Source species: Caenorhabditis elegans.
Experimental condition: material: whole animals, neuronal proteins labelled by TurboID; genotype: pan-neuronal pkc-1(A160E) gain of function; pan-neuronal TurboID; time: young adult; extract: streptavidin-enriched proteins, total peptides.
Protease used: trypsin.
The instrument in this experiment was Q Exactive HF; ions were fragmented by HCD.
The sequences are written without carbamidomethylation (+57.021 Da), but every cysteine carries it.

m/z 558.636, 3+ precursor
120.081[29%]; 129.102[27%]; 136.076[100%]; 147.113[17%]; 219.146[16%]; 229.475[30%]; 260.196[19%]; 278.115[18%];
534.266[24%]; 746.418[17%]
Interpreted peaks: 147.11 is y1 +K; 260.20 is y2 +I; 534.27 is b4; 746.42 is b6 +IV; 129.10 is y1-H2O; 278.12 is int(YN); 136.08 is Imm-Y
Ranking: {"KYNQIVYNYLDIK": "highly likely"}
Modified residues: none
Cleavages seen: 4 of 12
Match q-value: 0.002
Neutral mass: 1672.886 Da
Residues whose order the peaks leave open: K1-Q4, I5-V6, Y7-D11